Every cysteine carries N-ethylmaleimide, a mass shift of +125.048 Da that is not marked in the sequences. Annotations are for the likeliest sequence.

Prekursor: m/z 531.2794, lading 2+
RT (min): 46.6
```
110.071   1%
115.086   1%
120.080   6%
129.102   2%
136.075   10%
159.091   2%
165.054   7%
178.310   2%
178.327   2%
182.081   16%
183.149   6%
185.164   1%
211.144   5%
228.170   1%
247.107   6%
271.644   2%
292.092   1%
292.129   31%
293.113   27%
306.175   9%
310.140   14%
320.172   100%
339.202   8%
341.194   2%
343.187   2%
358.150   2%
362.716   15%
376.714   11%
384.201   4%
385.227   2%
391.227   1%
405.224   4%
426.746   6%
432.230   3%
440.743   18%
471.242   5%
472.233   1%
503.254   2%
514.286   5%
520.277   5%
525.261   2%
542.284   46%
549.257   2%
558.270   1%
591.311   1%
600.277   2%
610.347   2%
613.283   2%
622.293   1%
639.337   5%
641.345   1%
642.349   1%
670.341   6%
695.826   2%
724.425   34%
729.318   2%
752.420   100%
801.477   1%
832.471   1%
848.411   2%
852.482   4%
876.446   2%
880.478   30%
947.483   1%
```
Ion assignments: 182.081 -> y(1) +Y, 310.140 -> y(2) +Q, 520.277 -> y(4) +PI, 591.311 -> y(5) +A, 343.187 -> b(2) +WR, 471.242 -> b(4) +GA, 542.284 -> b(5) +A, 271.644 -> b(5)^2+, 639.337 -> b(6) +P, 320.172 -> b(6)^2+, 752.420 -> b(7) +I, 376.714 -> b(7)^2+, 880.478 -> b(8) +Q, 440.743 -> b(8)^2+, 292.129 -> y(2)-H2O, 293.113 -> y(2)-NH3, 503.254 -> y(4)-NH3, 525.261 -> b(5)-NH3, 432.230 -> b(8)-NH3^2+, 514.286 -> a(5), 724.425 -> a(7), 852.482 -> a(8), 183.149 -> internal PI-CO, 211.144 -> internal PI, 339.202 -> internal PIQ, 136.075 -> Y immonium, 159.091 -> W immonium
Candidates:
1) WRGAAPIQY (confidence 0.99)
Chemical formula: C50H72N14O12 | Calculated mass: 1060.5454 Da | Error: -1.1 ppm | Explained intensity: 82%

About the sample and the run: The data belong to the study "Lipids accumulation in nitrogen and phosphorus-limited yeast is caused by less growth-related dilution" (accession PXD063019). The study's record names Yarrowia lipolytica and Rhodotorula toruloides. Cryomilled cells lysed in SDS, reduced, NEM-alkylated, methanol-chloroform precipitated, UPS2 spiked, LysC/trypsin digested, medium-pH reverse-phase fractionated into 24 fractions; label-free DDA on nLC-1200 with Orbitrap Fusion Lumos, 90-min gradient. Sample details: strain: IFO0880; material: cells; method: label-free data-dependent acquisition, Orbitrap Fusion Lumos. Enzyme: trypsin. Dissociation method: HCD.